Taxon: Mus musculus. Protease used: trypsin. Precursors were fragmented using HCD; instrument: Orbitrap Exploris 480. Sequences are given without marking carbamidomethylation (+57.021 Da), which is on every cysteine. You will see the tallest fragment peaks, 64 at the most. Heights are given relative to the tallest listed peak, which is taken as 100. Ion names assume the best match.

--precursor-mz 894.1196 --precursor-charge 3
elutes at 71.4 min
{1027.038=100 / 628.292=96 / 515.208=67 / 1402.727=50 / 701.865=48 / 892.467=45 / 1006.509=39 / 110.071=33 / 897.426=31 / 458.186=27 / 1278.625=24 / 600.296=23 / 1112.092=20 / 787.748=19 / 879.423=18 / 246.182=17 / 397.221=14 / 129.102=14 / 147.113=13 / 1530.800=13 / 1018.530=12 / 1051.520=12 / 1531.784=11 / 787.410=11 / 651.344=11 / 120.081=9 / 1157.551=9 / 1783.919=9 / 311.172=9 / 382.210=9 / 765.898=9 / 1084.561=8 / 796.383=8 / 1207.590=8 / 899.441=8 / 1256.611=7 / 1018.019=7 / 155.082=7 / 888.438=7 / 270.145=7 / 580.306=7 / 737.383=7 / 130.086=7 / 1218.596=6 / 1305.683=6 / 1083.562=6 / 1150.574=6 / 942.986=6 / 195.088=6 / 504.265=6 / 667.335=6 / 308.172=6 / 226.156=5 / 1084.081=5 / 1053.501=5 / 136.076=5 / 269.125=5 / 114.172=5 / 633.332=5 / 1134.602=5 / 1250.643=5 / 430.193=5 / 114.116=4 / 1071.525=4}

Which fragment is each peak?
147.113 → y1 +K
246.182 → y2 +V
504.265 → y4 +EE
667.335 → y5 +Y
1006.509 → y8 +PEL
1134.602 → y9 +K
1305.683 → y11 +GN
1402.727 → y12 +P
701.865 → y12++
737.383 → y13++ +A
1530.800 → y14 +G
765.898 → y14++
1783.919 → y17 +PGV
892.467 → y17++
942.986 → y18++ +T
1027.038 → y20++ +PA
1083.562 → y21++ +I
1112.092 → y22++ +G
787.410 → y23+++ +H
458.186 → b3 +(+42.01)-MFH
515.208 → b4 +G
628.292 → b5 +I
796.383 → b7 +PA
897.426 → b8 +T
1051.520 → b10 +PG
1150.574 → b11 +V
1207.590 → b12 +G
1278.625 → b13 +A
129.102 → y1-H2O
130.086 → y1-NH3
1018.019 → y20-H2O++
1018.530 → y20-NH3++
879.423 → b8-H2O
430.193 → a3
600.296 → a5
1250.643 → a13
888.438 → prec-NH3+++
155.082 → internal PG
195.088 → internal HG
226.156 → internal KP
269.125 → internal PGN
270.145 → internal PAT
308.172 → internal HGI
311.172 → internal PGVG
382.210 → internal PGVGA
397.221 → internal PGNK
110.071 → immonium H
120.081 → immonium F
136.076 → immonium Y
787.748 → y23+++ 13C

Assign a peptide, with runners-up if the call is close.
(+42.01)-MFHGIPATPGVGAPGNKPELYEEVK
Confidence in the match: secure, 99%